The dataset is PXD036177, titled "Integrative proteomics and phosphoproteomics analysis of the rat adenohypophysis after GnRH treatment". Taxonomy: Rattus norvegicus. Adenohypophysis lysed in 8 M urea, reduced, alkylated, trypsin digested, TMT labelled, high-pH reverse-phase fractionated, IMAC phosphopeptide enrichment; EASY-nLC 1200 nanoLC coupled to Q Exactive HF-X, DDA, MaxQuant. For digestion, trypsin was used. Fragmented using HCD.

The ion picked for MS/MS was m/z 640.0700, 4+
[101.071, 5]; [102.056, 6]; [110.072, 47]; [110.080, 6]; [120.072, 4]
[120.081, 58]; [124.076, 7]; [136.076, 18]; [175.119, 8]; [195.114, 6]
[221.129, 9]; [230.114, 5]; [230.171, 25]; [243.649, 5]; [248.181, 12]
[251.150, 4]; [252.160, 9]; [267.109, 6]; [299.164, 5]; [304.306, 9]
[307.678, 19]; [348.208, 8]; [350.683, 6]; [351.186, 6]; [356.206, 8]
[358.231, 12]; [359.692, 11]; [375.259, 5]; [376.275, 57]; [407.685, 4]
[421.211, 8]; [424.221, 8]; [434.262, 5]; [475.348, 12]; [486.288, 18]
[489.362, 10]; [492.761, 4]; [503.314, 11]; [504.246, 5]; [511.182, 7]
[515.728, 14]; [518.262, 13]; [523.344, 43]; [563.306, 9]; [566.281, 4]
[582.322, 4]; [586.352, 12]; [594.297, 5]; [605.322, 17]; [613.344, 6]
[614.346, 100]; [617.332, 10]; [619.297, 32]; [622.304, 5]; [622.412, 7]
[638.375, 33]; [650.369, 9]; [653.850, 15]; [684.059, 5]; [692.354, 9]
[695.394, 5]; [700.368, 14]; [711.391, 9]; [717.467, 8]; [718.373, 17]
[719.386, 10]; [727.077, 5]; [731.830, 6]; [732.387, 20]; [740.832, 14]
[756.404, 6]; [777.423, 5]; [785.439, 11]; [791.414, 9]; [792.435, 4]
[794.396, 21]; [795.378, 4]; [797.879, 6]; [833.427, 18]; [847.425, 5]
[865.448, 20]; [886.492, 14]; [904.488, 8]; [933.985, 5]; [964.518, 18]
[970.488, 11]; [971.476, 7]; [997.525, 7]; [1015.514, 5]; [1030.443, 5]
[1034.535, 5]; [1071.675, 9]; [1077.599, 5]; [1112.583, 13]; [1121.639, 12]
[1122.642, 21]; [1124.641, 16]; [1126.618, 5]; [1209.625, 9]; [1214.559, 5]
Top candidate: (+229.16)-QC(+57.02)VTFVLHEEDHTLGNC(+57.02)LR (near certain)
Modified residues: a TMT 6/10/11-plex tag on the N-terminus, carbamidomethylation on C2 and carbamidomethylation on C17
Chemical formula: C106[13C]4H174N31[15N]O34S2
Calculated monoisotopic mass: 2556.2416 Da
Precursor error: +3.6 ppm
Matched intensity: 32%
Protein match: DNA-directed RNA polymerases I and III subunit RPAC2 (Polr1d, A0A8I6AK96)
Protein positions: 38-56
Neutral mass: 2556.251 Da
Peak assignments: imm Q at 101.071 | imm E at 102.056 | imm H at 110.072 | imm F at 120.081 | y1 at 175.119 | tag ion at 230.171 | b1 at 358.231 | internal-HEED at 511.182 | b2 at 518.262 | b3 at 617.332 | y5 at 619.297 | b4-H2O at 700.368 | b4 at 718.373 | y12-H2O^2 at 731.830 | y6 at 732.387 | y12^2 at 740.832 | b11^2 at 794.396 | y7 at 833.427 | b5-H2O at 847.425 | b5 at 865.448 | b6 at 964.518 | y8 at 970.488 | b7 at 1077.599 | y10 at 1214.559
Apparently also in the isolation window: (+229.16)-QQQPPPETFDFK(+229.16) (3+), giving y1 at 376.275 | b2 at 486.288 | y2 at 523.344 | b3 at 614.346 | y3 at 638.375 | y4 at 785.439 | y5 at 886.492 | y7 at 1112.583